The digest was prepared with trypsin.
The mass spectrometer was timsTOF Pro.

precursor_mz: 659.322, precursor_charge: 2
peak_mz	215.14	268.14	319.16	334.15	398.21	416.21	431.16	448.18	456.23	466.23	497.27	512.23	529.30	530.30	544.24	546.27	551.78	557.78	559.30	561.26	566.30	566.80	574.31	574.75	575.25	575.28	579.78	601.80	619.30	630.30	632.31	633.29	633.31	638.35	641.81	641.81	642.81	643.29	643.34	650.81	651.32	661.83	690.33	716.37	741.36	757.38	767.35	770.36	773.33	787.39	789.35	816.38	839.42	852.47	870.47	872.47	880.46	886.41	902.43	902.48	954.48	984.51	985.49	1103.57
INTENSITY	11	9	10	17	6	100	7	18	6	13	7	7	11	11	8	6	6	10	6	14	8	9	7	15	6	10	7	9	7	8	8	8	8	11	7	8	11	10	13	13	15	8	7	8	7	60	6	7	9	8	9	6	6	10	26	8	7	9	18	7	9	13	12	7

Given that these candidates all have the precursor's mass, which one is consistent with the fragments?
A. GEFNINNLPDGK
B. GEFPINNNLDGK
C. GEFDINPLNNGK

Answer: A

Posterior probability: 99%
Peak assignments:
mz,ion
319.16,y3
416.21,y4
529.30,y5
643.34,y6
757.38,y7
870.47,y8
984.51,y9
566.30,y10²⁺
334.15,b3
448.18,b4
561.26,b5
789.35,b7
902.43,b8
398.21,y4-H2O
852.47,y8-H2O
557.78,y10-NH3²⁺
431.16,b4-NH3
544.24,b5-NH3
650.81,prec-NH3²⁺
566.80,y10²⁺ M+1
651.32,prec-NH3²⁺ M+1